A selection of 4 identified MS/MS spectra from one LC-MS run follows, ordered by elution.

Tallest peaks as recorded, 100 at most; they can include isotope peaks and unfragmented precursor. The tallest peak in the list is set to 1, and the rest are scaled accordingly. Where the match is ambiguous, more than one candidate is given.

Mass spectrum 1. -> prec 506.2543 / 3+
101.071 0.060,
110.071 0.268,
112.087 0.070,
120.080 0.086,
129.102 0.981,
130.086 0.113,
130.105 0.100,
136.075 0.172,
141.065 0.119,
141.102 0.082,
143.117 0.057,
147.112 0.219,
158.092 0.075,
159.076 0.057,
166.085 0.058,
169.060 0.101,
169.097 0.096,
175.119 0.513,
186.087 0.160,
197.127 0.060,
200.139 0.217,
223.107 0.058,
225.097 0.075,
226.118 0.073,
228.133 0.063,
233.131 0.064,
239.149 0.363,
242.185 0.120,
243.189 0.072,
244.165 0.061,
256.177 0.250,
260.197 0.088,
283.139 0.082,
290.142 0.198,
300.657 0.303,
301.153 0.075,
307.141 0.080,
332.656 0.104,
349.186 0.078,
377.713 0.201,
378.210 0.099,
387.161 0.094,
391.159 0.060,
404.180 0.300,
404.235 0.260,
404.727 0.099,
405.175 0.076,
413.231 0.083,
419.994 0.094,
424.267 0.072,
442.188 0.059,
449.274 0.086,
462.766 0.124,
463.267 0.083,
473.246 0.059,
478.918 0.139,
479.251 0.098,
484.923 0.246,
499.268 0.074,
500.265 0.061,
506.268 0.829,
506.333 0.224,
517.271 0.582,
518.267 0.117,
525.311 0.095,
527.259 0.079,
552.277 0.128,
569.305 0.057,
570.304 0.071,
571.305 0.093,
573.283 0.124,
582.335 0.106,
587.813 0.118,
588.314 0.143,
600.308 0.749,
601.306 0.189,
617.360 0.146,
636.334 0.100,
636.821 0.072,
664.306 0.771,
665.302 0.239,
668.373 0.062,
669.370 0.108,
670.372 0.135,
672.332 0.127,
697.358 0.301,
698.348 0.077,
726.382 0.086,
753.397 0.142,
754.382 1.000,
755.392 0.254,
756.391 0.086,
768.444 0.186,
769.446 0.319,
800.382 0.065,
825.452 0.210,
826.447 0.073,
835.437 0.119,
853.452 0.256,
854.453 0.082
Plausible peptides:
#1 VRPATGN(deam)GVM(ox)LNDR (almost certain, 99%)
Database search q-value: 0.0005
Peaks accounted for: imm. R-NH3 112.087 | b2-NH3++ 120.080 | y1-NH3 158.092 | y1 175.119 | b2-NH3 239.149 | b2 256.177 | y2 290.142 | y5-CH4SO++ 300.657 | y5++ 332.656 | b7++ 349.186 | y3-NH3 387.161 | y3 404.180 | b4 424.267 | parent-CH4SO+++ 484.923 | y4-H2O 499.268 | y4 517.271 | b5 525.311 | b6 582.335 | y5-CH4SO 600.308 | y5-CH4SO isotope 601.306 | y5 664.306 | a7 669.370 | b7 697.358 | a8 726.382 | b8 754.382 | b8 isotope 755.392 | b8 2nd isotope 756.391 | a9 825.452 | b9-H2O 835.437 | b9 853.452 | b9 isotope 854.453

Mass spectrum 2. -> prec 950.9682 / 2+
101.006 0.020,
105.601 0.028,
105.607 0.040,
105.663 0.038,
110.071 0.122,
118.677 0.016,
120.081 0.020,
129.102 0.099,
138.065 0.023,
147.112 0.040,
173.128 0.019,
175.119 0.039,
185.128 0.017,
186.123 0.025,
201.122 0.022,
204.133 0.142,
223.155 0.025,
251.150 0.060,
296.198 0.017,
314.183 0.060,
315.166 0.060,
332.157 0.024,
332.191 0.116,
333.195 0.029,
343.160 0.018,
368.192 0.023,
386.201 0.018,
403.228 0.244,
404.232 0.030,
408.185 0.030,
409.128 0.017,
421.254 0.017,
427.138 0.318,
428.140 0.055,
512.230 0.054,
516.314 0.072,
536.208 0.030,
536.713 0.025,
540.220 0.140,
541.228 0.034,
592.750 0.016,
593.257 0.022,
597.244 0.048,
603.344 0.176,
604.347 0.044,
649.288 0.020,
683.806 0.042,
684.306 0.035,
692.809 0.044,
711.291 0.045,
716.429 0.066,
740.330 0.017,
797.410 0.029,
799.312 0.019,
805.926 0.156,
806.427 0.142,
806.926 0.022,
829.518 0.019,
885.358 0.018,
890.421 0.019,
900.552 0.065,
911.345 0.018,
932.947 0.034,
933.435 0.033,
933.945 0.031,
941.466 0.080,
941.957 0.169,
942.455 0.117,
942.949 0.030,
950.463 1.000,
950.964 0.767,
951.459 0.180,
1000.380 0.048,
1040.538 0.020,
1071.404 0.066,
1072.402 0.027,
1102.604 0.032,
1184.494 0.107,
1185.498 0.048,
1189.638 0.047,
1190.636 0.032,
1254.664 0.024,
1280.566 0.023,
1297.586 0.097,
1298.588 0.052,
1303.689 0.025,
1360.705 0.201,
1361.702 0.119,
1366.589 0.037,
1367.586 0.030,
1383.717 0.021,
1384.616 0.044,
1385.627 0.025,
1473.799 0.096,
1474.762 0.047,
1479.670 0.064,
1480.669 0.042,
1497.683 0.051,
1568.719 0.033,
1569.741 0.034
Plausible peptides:
#1 C(cam)EHLGNSSDALLSIAQGK isolated at M+1 (almost certain, 99%)
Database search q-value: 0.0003
Peaks accounted for: imm. H 110.071 | y1-H2O 129.102 | y1 147.112 | int LS-CO 173.128 | int AL 185.128 | y2-H2O 186.123 | int LS 201.122 | y2 204.133 | int HL-CO 223.155 | int HL 251.150 | y3-H2O 314.183 | y3-NH3 315.166 | y3 332.191 | y3 isotope 333.195 | y4-NH3 386.201 | y4 403.228 | y4 isotope 404.232 | b3-H2O 409.128 | b3 427.138 | b3 isotope 428.140 | a4 512.230 | y5 516.314 | b10++ 536.208 | b10++ isotope 536.713 | b4 540.220 | b4 isotope 541.228 | b11++ 592.750 | b11++ isotope 593.257 | b5 597.244 | y6 603.344 | y6 isotope 604.347 | b12++ 649.288 | b13-H2O++ 683.806 | b13-H2O++ isotope 684.306 | b13++ 692.809 | b6 711.291 | y7 716.429 | y16-NH3++ 797.410 | y16++ 805.926 | y16++ isotope 806.427 | y16++ 2nd isotope 806.926 | y8 829.518 | b8 885.358 | y9 900.552 | parent-H2O++ 941.466 | parent-NH3++ 941.957 | parent-NH3++ isotope 942.455 | parent-NH3++ 2nd isotope 942.949 | parent++ 950.463 | parent++ isotope 950.964 | parent++ 2nd isotope 951.459 | b9 1000.380 | b10 1071.404 | b10 isotope 1072.402 | y11 1102.604 | b11 1184.494 | b11 isotope 1185.498 | y12 1189.638 | y12 isotope 1190.636 | b12-NH3 1280.566 | b12 1297.586 | b12 isotope 1298.588 | y13 1303.689 | y14 1360.705 | y14 isotope 1361.702 | b13-H2O 1366.589 | b13-H2O isotope 1367.586 | b13 1384.616 | b13 isotope 1385.627 | y15 1473.799 | b14-H2O 1479.670 | b14-H2O isotope 1480.669 | b14 1497.683 | b15 1568.719

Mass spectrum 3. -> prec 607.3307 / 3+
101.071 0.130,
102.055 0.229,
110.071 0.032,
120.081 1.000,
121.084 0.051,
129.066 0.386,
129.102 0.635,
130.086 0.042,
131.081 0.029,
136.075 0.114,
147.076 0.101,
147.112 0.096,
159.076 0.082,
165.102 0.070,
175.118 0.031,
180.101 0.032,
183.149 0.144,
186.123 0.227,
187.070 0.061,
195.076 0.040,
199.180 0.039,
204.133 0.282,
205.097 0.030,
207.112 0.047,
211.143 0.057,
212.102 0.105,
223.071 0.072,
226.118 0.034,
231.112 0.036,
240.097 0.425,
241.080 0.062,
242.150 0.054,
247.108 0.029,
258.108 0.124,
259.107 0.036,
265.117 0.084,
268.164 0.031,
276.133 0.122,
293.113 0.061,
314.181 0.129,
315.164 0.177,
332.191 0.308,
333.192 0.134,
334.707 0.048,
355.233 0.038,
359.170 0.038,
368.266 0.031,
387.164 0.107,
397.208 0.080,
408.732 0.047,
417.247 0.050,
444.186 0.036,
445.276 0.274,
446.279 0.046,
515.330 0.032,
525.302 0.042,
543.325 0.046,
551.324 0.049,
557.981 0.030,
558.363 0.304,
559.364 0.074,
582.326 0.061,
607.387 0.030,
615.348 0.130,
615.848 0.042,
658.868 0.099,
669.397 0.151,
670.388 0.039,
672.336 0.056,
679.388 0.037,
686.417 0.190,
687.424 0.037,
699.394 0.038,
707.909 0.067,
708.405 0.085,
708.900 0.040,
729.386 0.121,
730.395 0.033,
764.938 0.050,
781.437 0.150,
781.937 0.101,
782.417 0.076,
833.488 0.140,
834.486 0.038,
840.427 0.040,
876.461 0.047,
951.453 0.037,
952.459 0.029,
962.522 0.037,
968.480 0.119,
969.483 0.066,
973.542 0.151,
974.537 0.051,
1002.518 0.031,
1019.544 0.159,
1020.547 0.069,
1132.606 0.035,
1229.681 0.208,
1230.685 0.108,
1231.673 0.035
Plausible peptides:
#1 EQFGKPIGEFQLIQGK isolated at M+1 (almost certain, 99%)
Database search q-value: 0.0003
Peaks accounted for: imm. Q 101.071 | a1 102.055 | imm. F 120.081 | imm. F isotope 121.084 | y1-H2O 129.102 | y1-NH3 130.086 | y1 147.112 | int GE-CO 159.076 | int PI-CO 183.149 | y2-H2O 186.123 | int GE 187.070 | y2 204.133 | int FG 205.097 | int PI 211.143 | b2-H2O 240.097 | b2-NH3 241.080 | int QL 242.150 | b2 258.108 | int PIG 268.164 | int QF 276.133 | y3-H2O 314.181 | y3-NH3 315.164 | y3 332.191 | int FGK 333.192 | int QLI 355.233 | b3-H2O 387.164 | int PIGE 397.208 | y7-NH3++ 408.732 | y7++ 417.247 | b4-H2O 444.186 | y4 445.276 | y4 isotope 446.279 | y5 558.363 | y5 isotope 559.364 | y11++ 615.348 | y11++ isotope 615.848 | y6-NH3 669.397 | y12-H2O++ 670.388 | int PIGEFQ 672.336 | y12++ 679.388 | y6 686.417 | y6 isotope 687.424 | y13-NH3++ 699.394 | y13++ 707.909 | y13++ isotope 708.405 | y14++ 781.437 | y14++ isotope 781.937 | b7-H2O 782.417 | y7 833.488 | y7 isotope 834.486 | b8-NH3 840.427 | y8 962.522 | b9-H2O 968.480 | b9-H2O isotope 969.483 | y9-NH3 1002.518 | y9 1019.544 | y9 isotope 1020.547 | y11 1229.681 | y11 isotope 1230.685

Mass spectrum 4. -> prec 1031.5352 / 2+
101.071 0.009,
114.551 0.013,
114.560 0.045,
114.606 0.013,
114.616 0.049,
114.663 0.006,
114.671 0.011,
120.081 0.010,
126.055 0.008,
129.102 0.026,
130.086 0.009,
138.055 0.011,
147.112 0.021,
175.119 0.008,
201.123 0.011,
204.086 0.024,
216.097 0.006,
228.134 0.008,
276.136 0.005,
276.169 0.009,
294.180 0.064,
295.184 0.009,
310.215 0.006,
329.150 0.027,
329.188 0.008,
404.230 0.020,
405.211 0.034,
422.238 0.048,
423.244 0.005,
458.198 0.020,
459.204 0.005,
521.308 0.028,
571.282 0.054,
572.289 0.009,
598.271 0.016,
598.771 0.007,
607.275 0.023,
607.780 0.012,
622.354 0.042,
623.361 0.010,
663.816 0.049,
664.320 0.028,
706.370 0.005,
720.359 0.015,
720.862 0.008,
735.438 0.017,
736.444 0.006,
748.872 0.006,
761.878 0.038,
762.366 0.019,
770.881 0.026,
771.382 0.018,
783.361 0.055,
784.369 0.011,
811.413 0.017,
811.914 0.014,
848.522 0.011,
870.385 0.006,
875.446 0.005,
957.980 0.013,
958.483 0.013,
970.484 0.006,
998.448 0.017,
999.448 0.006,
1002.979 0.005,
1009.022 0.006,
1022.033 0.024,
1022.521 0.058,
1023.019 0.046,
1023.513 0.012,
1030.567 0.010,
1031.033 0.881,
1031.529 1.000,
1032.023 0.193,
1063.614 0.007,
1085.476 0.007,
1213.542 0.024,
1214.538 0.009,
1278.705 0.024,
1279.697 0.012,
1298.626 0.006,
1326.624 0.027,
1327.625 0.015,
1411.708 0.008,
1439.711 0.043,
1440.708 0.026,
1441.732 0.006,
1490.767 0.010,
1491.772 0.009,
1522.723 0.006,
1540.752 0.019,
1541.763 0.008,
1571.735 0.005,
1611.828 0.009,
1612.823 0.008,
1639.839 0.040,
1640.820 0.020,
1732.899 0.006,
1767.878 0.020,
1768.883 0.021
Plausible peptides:
#1 RGDELPDSQSQLLTVQFK isolated at M+1 (almost certain, 99%)
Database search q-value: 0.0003
Peaks accounted for: imm. Q 101.071 | imm. F 120.081 | y1-H2O 129.102 | y1-NH3 130.086 | y1 147.112 | int TV 201.123 | int SQ 216.097 | int VQ 228.134 | int QF 276.136 | y2-H2O 276.169 | y2 294.180 | y2 isotope 295.184 | y3-H2O 404.230 | y3-NH3 405.211 | y3 422.238 | y3 isotope 423.244 | b4 458.198 | b4 isotope 459.204 | y4 521.308 | b5 571.282 | b5 isotope 572.289 | b11-H2O++ 598.271 | b11-H2O++ isotope 598.771 | b11++ 607.275 | b11++ isotope 607.780 | y5 622.354 | y5 isotope 623.361 | b12++ 663.816 | b12++ isotope 664.320 | b13++ 720.359 | b13++ isotope 720.862 | y6 735.438 | y6 isotope 736.444 | b14-H2O++ 761.878 | b14-NH3++ 762.366 | b14++ 770.881 | b14++ isotope 771.382 | b7 783.361 | b7 isotope 784.369 | b15-H2O++ 811.413 | b15-H2O++ isotope 811.914 | y7 848.522 | b8 870.385 | b16-H2O++ 875.446 | b17++ 957.980 | b17++ isotope 958.483 | b9 998.448 | b9 isotope 999.448 | parent-H2O++ 1022.033 | parent-NH3++ 1022.521 | parent-NH3++ isotope 1023.019 | parent-NH3++ 2nd isotope 1023.513 | parent++ 1031.033 | parent++ isotope 1031.529 | parent++ 2nd isotope 1032.023 | y9 1063.614 | b10 1085.476 | b11 1213.542 | b11 isotope 1214.538 | y11 1278.705 | a12 1298.626 | b12 1326.624 | b12 isotope 1327.625 | a13 1411.708 | b13 1439.711 | b13 isotope 1440.708 | y13 1490.767 | y13 isotope 1491.772 | b14 1540.752 | b14 isotope 1541.763 | a15 1611.828 | a15 isotope 1612.823 | b15 1639.839 | y15 1732.899 | b16 1767.878 | b16 isotope 1768.883

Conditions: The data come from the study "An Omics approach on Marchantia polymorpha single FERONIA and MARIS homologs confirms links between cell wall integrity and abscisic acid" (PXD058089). The specimen is from Marchantia polymorpha. Recorded for this sample: run type: fraction series; material: thallus with rhizoids; pooled conditions: Tak-1, Tak-2, Mpfer-1, Mpmri-1; extract: strong cation exchange fractionation; fraction: SCX fraction 8. Protease used: trypsin. Note that the data were acquired on Q Exactive Plus with HCD fragmentation.